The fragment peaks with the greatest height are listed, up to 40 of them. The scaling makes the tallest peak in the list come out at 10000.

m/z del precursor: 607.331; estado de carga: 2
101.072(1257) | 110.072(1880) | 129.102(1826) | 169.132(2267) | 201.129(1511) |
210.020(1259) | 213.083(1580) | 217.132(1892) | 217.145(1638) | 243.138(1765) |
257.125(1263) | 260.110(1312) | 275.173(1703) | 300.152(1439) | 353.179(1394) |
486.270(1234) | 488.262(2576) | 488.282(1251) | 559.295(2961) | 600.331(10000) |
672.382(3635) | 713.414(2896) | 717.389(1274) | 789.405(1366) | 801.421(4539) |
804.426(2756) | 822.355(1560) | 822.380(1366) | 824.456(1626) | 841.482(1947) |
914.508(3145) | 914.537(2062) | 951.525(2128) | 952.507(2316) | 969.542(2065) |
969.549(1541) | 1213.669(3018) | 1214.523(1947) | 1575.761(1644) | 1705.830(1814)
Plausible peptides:
  LMQQLPDIQK [0.99]
Mods: none
Chemical formula: C53H92N14O16S
Calculated mass: 1212.6536 Da
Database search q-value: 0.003
Protein: Prefoldin subunit 3 (MS3_06765, A0A094ZU67)
Location: 71-80
Taxon: Schistosoma haematobium
Assignments: y(2)+ (275.173), y(5)+ (600.331), y(6)+ (713.414), y(7)+ (841.482), y(8)+ (969.542), y(1)-H2O+ (129.102), y(7)-NH3+ (824.456), y(8)-H2O+ (951.525), y(8)-NH3+ (952.507), parent+ (1213.669), imm. Q (101.072)

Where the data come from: The sample was obtained from Schistosoma haematobium. Experimental condition: strain: Egyptian strain. Peptides were generated by digestion with trypsin. Which instrument? TripleTOF 5600.